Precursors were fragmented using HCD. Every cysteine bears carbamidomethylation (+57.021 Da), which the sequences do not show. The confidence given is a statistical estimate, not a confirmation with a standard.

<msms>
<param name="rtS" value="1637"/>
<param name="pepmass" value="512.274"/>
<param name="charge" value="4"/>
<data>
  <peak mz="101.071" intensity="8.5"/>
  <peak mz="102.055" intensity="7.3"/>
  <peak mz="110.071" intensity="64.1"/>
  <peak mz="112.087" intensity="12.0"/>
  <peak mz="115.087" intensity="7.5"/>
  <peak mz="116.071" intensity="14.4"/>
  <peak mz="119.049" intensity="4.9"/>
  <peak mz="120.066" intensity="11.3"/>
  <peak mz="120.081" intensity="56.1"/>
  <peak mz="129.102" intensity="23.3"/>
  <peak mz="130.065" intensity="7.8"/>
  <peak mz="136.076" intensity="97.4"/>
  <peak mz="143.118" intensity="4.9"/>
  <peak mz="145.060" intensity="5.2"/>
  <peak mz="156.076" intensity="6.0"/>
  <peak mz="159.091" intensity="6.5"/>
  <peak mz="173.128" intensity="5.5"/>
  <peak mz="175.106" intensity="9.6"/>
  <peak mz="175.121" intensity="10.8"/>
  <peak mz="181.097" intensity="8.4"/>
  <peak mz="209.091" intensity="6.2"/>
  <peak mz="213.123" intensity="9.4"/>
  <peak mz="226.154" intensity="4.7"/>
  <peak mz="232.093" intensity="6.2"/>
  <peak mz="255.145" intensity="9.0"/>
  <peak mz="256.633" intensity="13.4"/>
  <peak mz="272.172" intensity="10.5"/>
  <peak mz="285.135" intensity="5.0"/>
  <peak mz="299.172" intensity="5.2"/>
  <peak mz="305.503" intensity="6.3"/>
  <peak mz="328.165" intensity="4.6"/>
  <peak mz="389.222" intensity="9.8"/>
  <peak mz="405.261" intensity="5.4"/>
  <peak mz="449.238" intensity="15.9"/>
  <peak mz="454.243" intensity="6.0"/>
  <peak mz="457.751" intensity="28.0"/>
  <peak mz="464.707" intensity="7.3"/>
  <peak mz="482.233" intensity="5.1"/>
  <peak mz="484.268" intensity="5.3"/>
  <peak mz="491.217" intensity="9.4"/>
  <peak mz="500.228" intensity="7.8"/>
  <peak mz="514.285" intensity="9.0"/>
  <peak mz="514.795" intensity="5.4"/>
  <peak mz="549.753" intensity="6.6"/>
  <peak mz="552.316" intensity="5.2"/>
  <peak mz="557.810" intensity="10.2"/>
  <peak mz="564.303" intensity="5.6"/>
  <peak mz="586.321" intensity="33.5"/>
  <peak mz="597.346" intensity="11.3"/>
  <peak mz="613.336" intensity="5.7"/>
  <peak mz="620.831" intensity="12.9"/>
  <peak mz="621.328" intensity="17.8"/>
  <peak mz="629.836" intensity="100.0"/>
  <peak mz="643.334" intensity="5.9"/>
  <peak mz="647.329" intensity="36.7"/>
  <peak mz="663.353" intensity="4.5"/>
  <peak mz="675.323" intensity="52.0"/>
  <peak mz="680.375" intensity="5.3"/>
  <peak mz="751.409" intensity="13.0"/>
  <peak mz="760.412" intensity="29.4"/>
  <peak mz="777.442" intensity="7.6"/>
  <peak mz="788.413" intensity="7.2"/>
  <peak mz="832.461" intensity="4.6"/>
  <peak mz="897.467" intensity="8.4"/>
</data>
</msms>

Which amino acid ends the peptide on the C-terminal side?
Arginine (R)

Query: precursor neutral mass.
Neutral mass = 4 × (m/z − 1.00728) = 2045.067 Da.

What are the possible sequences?
* [Gln->pyro-Glu]-QPFRYISGSIHYSRVPR: 0.99

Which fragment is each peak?
101.071 (imm. Q); 110.071 (imm. H); 112.087 (imm. R-NH3); 120.081 (imm. F); 136.076 (imm. Y); 145.060 (int(SG)); 175.121 (y(1)); 181.097 (a(2)); 209.091 (b(2)); 232.093 (int(SGS)); 255.145 (y(2)-NH3); 256.633 (b(4)²⁺); 272.172 (y(2)); 299.172 (y(5)-NH3²⁺); 305.503 (y(7)³⁺); 328.165 (a(3)); 389.222 (y(6)²⁺); 449.238 (y(7)-NH3²⁺); 457.751 (y(7)²⁺); 514.285 (y(8)²⁺); 557.810 (y(9)²⁺); 564.303 (y(14)³⁺); 586.321 (y(10)²⁺); 597.346 (y(5)-NH3); 613.336 (y(15)³⁺); 620.831 (y(11)-H2O²⁺); 621.328 (y(11)-NH3²⁺); 629.836 (y(11)²⁺); 647.329 (a(5)); 675.323 (b(5)); 760.412 (y(6)-NH3); 777.442 (y(6)); 788.413 (b(6)); 897.467 (y(7)-NH3)

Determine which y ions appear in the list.
y1, y2, y6, y7, y8, y9, y10, y11, y14 and y15.

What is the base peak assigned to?
That's y(11)²⁺ at m/z 629.836, in other words the last 11 residues (SGSIHYSRVPR), charge 2+.

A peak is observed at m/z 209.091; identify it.
The identity of the m/z 209.091 peak is b(2): the first 2 residues (QP), charge 1+.